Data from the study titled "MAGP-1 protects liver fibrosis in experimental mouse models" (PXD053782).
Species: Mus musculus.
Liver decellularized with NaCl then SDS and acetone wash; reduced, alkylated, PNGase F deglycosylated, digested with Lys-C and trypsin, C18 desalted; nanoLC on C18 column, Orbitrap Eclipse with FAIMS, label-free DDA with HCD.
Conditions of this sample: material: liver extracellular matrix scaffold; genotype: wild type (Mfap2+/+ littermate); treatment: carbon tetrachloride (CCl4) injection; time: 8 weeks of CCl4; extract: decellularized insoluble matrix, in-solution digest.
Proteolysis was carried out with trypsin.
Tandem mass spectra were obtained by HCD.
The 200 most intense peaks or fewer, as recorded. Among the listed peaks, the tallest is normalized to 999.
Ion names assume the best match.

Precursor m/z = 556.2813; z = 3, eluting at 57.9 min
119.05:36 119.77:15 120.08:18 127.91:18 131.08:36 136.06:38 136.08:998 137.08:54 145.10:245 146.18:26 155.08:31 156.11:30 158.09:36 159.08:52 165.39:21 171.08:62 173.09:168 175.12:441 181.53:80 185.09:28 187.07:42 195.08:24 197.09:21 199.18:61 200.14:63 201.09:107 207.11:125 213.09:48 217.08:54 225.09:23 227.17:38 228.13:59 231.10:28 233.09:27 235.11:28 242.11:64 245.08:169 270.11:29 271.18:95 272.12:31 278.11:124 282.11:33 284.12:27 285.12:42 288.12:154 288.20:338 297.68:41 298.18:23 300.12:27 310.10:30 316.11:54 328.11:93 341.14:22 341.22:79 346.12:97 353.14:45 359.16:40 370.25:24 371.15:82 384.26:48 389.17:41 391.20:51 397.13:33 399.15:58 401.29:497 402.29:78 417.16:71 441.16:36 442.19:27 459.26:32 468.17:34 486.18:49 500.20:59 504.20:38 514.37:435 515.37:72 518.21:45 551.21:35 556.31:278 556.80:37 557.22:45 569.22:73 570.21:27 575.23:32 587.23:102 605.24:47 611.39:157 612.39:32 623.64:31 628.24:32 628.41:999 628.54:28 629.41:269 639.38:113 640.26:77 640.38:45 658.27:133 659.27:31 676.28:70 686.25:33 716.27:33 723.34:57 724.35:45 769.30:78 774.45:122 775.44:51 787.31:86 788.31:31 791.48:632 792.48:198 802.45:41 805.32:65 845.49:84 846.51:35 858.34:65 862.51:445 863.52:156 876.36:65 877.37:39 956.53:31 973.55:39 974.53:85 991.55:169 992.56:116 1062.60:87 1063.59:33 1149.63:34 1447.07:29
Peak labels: 131.08 internal SA-28, 136.08 Imm-Y, 137.08 Imm-Y isotope, 145.10 a2, 155.08 b2-18, 158.09 y1-17, 159.08 internal SA, 173.09 b2, 175.12 y1, 187.07 internal AN(deam), 199.18 internal LL-28, 200.14 internal NL-28, 201.09 internal AE, 207.11 internal AY-28, 213.09 internal ET-18, 217.08 internal N(deam)E-28, 227.17 internal LL, 228.13 internal NL, 231.10 internal ET, 235.11 internal AY, 245.08 internal N(deam)E, 270.11 b3-18, 271.18 y2-17, 272.12 internal AEA, 278.11 internal YN, 288.12 b3, 288.20 y2, 316.11 internal AN(deam)E, 328.11 internal N(deam)ET-18, 341.22 internal NLL, 346.12 internal N(deam)ET, 359.16 internal SAEA, 384.26 y3-17, 389.17 a4, 391.20 internal YNL, 399.15 b4-18, 401.29 y3, 402.29 y3 isotope, 417.16 b4, 500.20 b5-18, 514.37 y4, 515.37 y4 isotope, 518.21 b5, 587.23 b6-18, 605.24 b6, 611.39 y5-17, 612.39 y5-17 isotope, 628.41 y5, 629.41 y5 isotope, 658.27 b7-18, 659.27 b7-18 isotope, 676.28 b7, 774.45 y6-17, 787.31 b8-18, 788.31 b8-18 isotope, 791.48 y6, 792.48 y6 isotope, 805.32 b8, 845.49 y7-17, 858.34 b9-18, 862.51 y7, 863.52 y7 isotope, 876.36 b9, 877.37 b9 isotope, 973.55 y8-18, 974.53 y8-17, 991.55 y8, 992.56 y8 isotope, 1062.60 y9, 1149.63 y10
Best match: TAN(deam)ETSAEAYNLLLR
Assignment confidence: very strong, 99%
Could also be: none found
Mods: deamidation on N3
Chemical formula: C71H115N19O27
Theoretical neutral mass: 1665.8210 Da
Bond coverage: 13 of 14
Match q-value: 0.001
Protein match: Laminin subunit gamma-1 (Lamc1, P02468)
Location: 1201-1215
Precursor neutral mass: 1665.822 Da